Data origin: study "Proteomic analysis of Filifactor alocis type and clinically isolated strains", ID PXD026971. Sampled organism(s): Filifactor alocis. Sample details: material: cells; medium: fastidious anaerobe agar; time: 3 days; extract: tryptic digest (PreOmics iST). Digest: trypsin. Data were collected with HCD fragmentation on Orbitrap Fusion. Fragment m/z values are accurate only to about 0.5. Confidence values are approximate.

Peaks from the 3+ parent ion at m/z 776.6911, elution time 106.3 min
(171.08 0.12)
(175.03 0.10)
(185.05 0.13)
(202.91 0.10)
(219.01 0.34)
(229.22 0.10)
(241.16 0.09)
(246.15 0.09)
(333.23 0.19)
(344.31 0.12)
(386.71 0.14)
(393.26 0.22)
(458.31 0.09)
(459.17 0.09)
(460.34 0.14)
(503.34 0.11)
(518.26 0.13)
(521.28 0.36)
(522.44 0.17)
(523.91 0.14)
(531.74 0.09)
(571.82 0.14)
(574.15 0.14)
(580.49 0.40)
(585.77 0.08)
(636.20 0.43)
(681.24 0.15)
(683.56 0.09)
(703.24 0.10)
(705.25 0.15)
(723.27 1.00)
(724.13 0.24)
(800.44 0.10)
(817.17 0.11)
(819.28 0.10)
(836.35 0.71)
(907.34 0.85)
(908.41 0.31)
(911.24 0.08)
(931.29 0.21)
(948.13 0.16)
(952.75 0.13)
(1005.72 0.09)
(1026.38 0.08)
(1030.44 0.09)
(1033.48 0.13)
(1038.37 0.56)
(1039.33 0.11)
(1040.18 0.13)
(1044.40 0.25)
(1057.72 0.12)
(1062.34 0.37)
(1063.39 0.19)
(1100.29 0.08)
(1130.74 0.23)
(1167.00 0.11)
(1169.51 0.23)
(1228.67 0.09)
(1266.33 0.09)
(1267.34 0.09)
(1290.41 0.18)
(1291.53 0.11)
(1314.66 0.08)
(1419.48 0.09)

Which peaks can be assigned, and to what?
y1 (175.03) | y2 (246.15) | y3 (393.26) | y4 (521.28) | y5 (636.20) | y6 (723.27) | y7 (836.35) | y8 (907.34) | y9 (1038.37) | y10 (1169.51) | y10++ (585.77) | y11 (1266.33) | b6 (705.25) | b9 (1062.34) | b10++ (580.49) | b11 (1290.41) | y7-NH3 (819.28) | b9-H2O (1044.40) | y4 isotope (522.44) | y6 isotope (724.13) | y8 isotope (908.41) | y9 isotope (1039.33) | b9 isotope (1063.39) | y11 isotope (1267.34) | b11 isotope (1291.53)

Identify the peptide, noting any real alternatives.
  IDIDM[Oxidation]TIEDPMMALSDQFAR [confident]

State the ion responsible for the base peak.
You are looking at y6 at m/z 723.27, which corresponds to the last 6 residues (SDQFAR), charge 1+.

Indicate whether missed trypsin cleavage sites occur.
None.

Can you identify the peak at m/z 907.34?
That peak, m/z 907.34, is y8: the last 8 residues (ALSDQFAR), charge 1+.